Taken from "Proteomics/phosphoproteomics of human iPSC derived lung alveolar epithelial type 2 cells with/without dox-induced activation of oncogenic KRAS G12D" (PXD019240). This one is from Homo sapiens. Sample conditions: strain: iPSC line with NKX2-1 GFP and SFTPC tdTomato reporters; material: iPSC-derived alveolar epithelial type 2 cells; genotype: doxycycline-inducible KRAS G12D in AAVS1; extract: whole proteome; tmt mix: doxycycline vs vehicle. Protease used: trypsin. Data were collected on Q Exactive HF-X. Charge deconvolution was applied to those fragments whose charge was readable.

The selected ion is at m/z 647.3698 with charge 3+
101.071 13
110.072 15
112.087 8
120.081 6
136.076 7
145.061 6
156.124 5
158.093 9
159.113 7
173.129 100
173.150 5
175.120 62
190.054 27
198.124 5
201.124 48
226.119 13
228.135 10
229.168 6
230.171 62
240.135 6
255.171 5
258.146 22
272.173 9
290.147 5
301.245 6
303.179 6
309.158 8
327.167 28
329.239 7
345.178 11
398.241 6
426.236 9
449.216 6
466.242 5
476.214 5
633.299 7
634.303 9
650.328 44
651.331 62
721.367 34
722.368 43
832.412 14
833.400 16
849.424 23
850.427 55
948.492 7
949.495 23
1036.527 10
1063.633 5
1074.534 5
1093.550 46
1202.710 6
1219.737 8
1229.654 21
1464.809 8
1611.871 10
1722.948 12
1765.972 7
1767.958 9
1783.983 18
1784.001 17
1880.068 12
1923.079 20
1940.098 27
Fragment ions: 175.120 [y1+] | 1219.737 [y8+] | 1611.871 [y11+] | 329.239 [b1+] | 721.367 [b4+] | 158.093 [y1-NH3+] | 1202.710 [y8-NH3+] | 301.245 [a1+] | 1940.098 [parent+] | 112.087 [R-NH3 immonium] | 136.076 [Y immonium] | 230.171 [tag ion]
Putative IDs:
1) [TMT6plex]-VNYDTTESK[TMT6plex]LRR - 90%
Chemical formula: C78[13C]8H144N22[15N]2O26
Calculated mass: 1939.0893 Da
Cleavages seen: 3 of 11
Order not fixed by the main ion series: N2-D4, T5-R11